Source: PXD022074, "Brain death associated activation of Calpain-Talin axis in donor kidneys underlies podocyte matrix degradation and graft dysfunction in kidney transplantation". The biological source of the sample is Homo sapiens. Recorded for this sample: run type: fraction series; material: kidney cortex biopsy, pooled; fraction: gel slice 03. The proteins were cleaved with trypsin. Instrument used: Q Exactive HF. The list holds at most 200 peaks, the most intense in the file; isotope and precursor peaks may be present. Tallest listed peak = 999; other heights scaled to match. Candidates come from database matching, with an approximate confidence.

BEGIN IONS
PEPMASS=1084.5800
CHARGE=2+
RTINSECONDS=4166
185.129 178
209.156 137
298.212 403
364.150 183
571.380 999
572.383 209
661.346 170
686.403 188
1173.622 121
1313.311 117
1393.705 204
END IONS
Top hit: ALLYEAIGYSETAVDPTLLK as its M+1 isotope
Probability: 0.90
Modifications: none; Chemical formula: C100H159N21O32; Monoisotopic mass: 2166.1460 Da; Explained intensity: 91%; Order taken from the database: A1-L2, Y4-A6, G8-Y9, S10-V14, P16-K20
Assignments: 185.129 [b2], 298.212 [b3], 364.150 [internal-YEA], 571.380 [y5], 572.383 [y5+i], 661.346 [b6], 686.403 [y6], 1173.622 [y11], 1393.705 [y13]